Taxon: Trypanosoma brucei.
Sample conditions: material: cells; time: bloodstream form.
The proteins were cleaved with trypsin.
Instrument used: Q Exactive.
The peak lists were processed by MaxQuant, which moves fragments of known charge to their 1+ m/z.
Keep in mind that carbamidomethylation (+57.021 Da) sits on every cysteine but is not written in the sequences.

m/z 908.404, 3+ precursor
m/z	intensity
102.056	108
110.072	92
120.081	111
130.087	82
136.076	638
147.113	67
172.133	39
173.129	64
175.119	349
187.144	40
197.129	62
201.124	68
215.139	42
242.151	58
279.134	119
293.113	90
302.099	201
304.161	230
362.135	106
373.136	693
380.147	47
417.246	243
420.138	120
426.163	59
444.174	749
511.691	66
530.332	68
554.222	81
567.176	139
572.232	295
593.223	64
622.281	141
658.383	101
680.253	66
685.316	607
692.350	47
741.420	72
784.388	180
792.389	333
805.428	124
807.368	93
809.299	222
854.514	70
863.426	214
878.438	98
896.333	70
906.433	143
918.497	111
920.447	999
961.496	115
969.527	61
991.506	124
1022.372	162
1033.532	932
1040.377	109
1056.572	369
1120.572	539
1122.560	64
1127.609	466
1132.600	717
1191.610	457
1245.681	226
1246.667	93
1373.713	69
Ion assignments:
ion	m/z
y1	175.119
y2	304.161
y3	417.246
y4	530.332
y5	658.383
y6	805.428
y7	918.497
y8	1033.532
y9	1120.572
y10	1191.610
b3	420.138
b4	567.176
b5	680.253
b6	809.299
b7	896.333
b9	1040.377
y7-CH4SO	854.514
y9-CH4SO	1056.572
y10-CH4SO	1127.609
y12-H2O	1373.713
b9-H2O	1022.372
internal SYE-H2O	362.135
internal SYE	380.147
imm(E)	102.056
imm(Y)	136.076
Top candidate: CMQM[Oxidation]LESGSYESIASDLM[Oxidation]QLIER
Reliability: 95%
Mods: oxidation on M4 and oxidation on M18; Monoisotopic mass: 2722.1958 Da; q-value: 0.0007; Source protein: Kinesin-like protein (Tb10.61.1750, Q388B7); Protein positions: 220-242; Precursor neutral mass: 2722.190 Da; Order not shown by the fragments: C1-Q3, G8-S9, Y10-I13